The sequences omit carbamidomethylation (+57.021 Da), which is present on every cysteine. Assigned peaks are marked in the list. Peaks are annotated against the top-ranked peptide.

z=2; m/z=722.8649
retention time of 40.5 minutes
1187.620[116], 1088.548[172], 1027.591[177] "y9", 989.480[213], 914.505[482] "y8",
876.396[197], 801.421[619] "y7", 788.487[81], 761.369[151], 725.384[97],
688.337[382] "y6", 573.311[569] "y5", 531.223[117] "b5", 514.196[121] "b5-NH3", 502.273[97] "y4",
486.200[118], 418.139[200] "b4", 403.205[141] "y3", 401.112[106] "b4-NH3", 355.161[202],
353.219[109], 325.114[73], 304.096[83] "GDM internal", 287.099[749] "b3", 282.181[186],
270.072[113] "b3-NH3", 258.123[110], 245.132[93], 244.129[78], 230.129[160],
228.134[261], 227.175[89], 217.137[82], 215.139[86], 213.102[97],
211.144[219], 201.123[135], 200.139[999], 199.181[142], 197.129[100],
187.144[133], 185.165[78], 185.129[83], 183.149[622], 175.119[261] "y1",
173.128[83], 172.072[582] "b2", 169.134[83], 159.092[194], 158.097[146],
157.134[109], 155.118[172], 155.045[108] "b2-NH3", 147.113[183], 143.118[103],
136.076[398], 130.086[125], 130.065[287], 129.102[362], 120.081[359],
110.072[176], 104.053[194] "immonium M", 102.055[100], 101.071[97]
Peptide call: NGDMLILDAVNNR
Certainty: 99%
Modifications: none
Calculated mass: 1443.7140 Da
Precursor error: +0.9 ppm
Matched intensity: 38%
Bonds covered: 10 of 12
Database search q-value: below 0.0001
Protein match: Phosphoenolpyruvate-protein phosphotransferase (ptsI, B6EJR1)
Neutral mass: 1443.715 Da
Order taken from the database: N1-G2
Probably mixed in: WAPIAAESGVVVIDNTSHFR [z=3] - b2 258.12, y6 761.37, y7 876.40, y8 989.48, y9 1088.55, y10 1187.62

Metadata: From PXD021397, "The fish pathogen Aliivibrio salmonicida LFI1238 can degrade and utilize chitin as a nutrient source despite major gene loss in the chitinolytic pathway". Material from Aliivibrio salmonicida LFI1238 was analysed. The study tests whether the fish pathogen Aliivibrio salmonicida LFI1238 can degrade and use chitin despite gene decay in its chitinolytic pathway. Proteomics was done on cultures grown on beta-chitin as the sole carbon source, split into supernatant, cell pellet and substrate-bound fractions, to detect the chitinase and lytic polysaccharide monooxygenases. Sample details: strain: LFI1238; medium: minimal medium with 1% beta-chitin as sole carbon source; time: mid-exponential phase. Digestion enzyme: trypsin. Mass spectrometer: Q Exactive. Fragmentation method: HCD.